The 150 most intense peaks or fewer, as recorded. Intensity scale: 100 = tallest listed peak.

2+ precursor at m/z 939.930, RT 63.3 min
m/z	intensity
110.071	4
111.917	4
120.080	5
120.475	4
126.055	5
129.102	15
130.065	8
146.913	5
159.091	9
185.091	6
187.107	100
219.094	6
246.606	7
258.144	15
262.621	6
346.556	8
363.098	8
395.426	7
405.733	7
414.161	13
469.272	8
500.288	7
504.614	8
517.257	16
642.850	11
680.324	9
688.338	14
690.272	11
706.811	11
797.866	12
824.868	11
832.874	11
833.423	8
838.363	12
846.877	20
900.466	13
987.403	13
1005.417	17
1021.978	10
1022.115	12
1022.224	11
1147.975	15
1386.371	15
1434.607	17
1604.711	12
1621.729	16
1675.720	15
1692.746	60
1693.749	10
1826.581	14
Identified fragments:
187.107,y2
258.144,y3
414.161,b5
690.272,b7
1005.417,b10
1692.746,b16
846.877,b16^2
987.403,b10-18
1675.720,b16-17
838.363,b16-17^2
185.091,a2
120.080,immonium F
159.091,immonium W
1693.749,b16+i
Rank 1: DPGGSEFDSISKNTWAPA [fairly confident, 90%]
PTMs: none | Formula: C82H119N21O30 | Theoretical neutral mass: 1877.8432 Da | Matched intensity: 46% | Bond coverage: 5 of 17 | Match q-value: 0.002

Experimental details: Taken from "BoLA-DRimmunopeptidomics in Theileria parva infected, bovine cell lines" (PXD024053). Derived from Bos taurus. The spectra come from peptides that were not subjected to protease digestion.